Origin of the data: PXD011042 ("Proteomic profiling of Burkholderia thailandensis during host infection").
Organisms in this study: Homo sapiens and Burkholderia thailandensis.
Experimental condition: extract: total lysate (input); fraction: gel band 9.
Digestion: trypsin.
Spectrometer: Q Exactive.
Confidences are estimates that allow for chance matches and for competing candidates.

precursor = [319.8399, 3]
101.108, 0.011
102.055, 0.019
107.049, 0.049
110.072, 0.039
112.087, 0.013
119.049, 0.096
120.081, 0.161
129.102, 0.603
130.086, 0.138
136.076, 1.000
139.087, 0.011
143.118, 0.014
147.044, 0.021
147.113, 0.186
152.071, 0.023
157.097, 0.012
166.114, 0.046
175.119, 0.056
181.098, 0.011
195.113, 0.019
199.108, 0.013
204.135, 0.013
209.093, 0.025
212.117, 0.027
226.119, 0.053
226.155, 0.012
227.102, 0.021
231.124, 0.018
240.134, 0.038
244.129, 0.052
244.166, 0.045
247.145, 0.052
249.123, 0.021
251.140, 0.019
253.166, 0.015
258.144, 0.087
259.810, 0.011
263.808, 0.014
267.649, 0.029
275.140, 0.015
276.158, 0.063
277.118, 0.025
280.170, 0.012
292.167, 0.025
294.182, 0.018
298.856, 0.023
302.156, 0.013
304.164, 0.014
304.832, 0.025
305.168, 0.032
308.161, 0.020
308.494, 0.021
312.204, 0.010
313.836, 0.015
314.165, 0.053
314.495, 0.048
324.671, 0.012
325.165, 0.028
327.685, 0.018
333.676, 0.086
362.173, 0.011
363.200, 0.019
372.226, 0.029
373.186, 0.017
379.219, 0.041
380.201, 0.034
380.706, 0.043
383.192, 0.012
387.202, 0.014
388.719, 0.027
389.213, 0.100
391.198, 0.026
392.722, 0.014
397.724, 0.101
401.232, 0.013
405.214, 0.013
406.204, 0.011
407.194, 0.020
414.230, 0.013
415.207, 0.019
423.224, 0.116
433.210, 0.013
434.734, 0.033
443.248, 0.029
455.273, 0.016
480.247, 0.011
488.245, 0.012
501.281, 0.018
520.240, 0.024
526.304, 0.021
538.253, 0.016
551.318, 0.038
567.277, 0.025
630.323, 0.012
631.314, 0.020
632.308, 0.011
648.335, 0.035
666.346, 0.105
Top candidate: YKDKFEK (prob. 99%)
Modified residues: none
Chemical formula: C45H68N10O13
Theoretical neutral mass: 956.4967 Da
Precursor mass error: +1.2 ppm
Share of listed intensity explained: 69%
Cleavages seen: 6 of 6
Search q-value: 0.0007
Protein: Dihydrolipoyllysine-residue succinyltransferase component of 2-oxoglutarate dehydrogenase complex (sucB, A0AAW9D1H6)
Species: Burkholderia thailandensis
Order taken from the database: none
Ion assignments:
101.108	Imm-K
102.055	Imm-E
120.081	Imm-F
129.102	y(1)-H2O
130.086	y(1)-NH3
136.076	Imm-Y
147.113	y(1)
212.117	y(3)++
244.129	int KD
249.123	int FE-CO
258.144	y(2)-H2O
267.649	y(4)-NH3++
275.140	b(2)-NH3
276.158	y(2)
277.118	int FE
292.167	b(2)
313.836	prec-H2O+++
314.165	prec-NH3+++
324.671	y(5)-H2O++
325.165	y(5)-NH3++
333.676	y(5)++
372.226	int KDK
388.719	y(6)-H2O++
389.213	y(6)-NH3++
391.198	int DKF
397.724	y(6)++
405.214	y(3)-H2O
406.204	b(6)++
407.194	b(3)
423.224	y(3)
520.240	int DKFE
551.318	y(4)
648.335	y(5)-H2O
666.346	y(5)